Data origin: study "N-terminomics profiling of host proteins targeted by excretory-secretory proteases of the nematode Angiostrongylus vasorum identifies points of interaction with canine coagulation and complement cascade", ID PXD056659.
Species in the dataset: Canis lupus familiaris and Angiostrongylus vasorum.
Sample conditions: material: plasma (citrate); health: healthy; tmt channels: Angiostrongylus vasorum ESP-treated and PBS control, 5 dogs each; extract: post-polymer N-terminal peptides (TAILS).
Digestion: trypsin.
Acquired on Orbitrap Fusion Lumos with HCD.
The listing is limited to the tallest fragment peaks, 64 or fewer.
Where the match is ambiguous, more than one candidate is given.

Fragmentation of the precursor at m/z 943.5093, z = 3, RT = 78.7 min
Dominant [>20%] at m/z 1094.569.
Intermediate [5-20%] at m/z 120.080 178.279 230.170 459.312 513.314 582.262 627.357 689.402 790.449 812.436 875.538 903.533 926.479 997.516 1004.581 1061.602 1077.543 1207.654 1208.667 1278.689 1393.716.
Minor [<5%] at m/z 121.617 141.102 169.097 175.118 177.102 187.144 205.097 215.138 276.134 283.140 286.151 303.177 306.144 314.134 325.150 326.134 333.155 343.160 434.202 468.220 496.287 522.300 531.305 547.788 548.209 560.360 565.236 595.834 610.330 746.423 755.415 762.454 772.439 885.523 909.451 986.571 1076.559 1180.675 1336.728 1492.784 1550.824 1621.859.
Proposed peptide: TK(tmt)TETITGFQVDAIPANGQNPIQR (near certain)
PTMs: a TMT 6/10/11-plex tag on K2
Molecular formula: C120[13C]4H203N34[15N]O40
Share of listed intensity explained: 94%
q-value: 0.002
Precursor neutral mass: 2827.506 Da
Order taken from the database: T1-K2, P21-I22
Annotated peaks:
120.080 imm(F)
141.102 internal-PA-CO
169.097 internal-PA
175.118 y1
177.102 internal-GF-CO
187.144 internal-TI-CO
205.097 internal-GF
215.138 internal-TI
230.170 tag ion
276.134 internal-FQ
283.140 internal-PAN
286.151 y2-NH3
303.177 y2
306.144 internal-TGF
333.155 internal-GFQ
343.160 internal-QVD
434.202 internal-TGFQ
459.312 b2
468.220 internal-PANGQ
496.287 y4-NH3
513.314 y4
522.300 b8-H2O^2
531.305 b8^2
547.788 y10^2
560.360 b3
582.262 internal-PANGQN
595.834 b9-H2O^2
610.330 y5-NH3
627.357 y5
689.402 b4
755.415 y6
762.454 a5
772.439 b5-H2O
790.449 b5
812.436 y7
875.538 a6
885.523 b6-H2O
903.533 b6
909.451 y8-NH3
926.479 y8
986.571 b7-H2O
997.516 y9
1004.581 b7
1061.602 b8
1077.543 y10-NH3
1094.569 y10
1180.675 a9
1207.654 y11
1208.667 b9
1278.689 y12
1336.728 b10
1393.716 y13
1492.784 y14
1550.824 b12
1621.859 b13